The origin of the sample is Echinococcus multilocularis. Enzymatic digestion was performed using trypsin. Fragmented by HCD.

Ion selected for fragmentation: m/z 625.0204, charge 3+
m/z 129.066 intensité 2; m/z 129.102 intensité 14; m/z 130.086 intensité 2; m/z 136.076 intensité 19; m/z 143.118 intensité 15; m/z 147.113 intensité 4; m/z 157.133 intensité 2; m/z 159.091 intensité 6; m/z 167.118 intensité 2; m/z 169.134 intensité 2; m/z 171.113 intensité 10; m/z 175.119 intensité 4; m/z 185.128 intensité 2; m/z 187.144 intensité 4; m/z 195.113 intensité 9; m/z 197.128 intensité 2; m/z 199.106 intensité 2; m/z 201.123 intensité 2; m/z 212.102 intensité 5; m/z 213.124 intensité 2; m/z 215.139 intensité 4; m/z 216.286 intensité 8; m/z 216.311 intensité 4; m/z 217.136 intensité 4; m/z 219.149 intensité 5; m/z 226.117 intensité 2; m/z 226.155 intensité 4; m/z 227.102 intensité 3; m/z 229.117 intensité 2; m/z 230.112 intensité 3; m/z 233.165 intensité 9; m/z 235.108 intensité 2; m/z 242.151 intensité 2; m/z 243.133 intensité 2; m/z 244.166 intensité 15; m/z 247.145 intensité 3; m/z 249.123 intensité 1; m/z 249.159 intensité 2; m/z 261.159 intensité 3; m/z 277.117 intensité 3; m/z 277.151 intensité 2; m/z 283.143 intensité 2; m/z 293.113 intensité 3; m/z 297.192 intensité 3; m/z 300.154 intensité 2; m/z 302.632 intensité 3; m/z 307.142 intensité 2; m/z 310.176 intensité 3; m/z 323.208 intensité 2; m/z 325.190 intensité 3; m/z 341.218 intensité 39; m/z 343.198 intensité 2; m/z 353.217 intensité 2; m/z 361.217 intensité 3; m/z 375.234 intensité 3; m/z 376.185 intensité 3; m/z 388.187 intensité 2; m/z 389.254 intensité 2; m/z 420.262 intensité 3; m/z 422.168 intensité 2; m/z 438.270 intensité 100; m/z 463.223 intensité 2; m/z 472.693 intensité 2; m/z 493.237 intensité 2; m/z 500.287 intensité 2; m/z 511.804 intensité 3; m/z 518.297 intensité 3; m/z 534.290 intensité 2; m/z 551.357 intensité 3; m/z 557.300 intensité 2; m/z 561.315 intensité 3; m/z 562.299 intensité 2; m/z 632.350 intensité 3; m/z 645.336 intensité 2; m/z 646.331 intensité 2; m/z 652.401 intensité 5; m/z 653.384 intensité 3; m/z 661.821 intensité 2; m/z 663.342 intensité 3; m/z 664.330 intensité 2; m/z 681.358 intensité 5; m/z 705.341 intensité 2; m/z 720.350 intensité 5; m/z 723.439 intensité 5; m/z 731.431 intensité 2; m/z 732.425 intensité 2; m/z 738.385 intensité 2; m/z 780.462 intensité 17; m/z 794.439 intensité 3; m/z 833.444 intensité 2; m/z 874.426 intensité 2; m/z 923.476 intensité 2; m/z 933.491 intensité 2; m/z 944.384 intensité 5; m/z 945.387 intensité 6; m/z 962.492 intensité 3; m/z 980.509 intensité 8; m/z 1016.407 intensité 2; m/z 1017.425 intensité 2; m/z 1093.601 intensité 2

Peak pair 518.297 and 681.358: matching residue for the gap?
Subtraction gives 163.061, which matches the residue mass of tyrosine (Y) (163.063).

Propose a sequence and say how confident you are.
FLKEYLEGLGATIPPPK
Probability correct: 99%

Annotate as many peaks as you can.
y1 147.113 | y2 244.166 | y3 341.218 | y3++ 171.113 | y4 438.270 | y5 551.357 | y6 652.401 | y7 723.439 | y8 780.462 | b2 261.159 | b3 389.254 | b4 518.297 | b5 681.358 | b6 794.439 | b8 980.509 | b9 1093.601 | y1-H2O 129.102 | y1-NH3 130.086 | y2-H2O 226.155 | y3-H2O 323.208 | y4-H2O 420.262 | y7-H2O++ 353.217 | b4-H2O 500.287 | b5-H2O 663.342 | b5-NH3 664.330 | b8-H2O 962.492 | a2 233.165 | int. GA 129.066 | int. PP-CO 167.118 | int. TI-CO 187.144 | int. PP 195.113 | int. TI-H2O 197.128 | int. GAT-H2O 212.102 | int. TI 215.139 | int. GAT 230.112 | int. LGA 242.151 | int. LE 243.133 | int. EY 293.113 | int. LEG 300.154 | int. LGAT 343.198 | int. LKEY 534.290 | Y immonium 136.076

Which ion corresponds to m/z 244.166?
m/z 244.166 is assigned as y2, that is, the last 2 residues (PK), charge 1+.

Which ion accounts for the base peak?
Ion: y4. m/z: 438.270. Corresponds to the last 4 residues (PPPK), charge 1+.

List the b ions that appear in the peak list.
b2, b3, b4, b5, b6, b8 and b9.

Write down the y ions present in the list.
y1, y2, y3, y4, y5, y6, y7 and y8.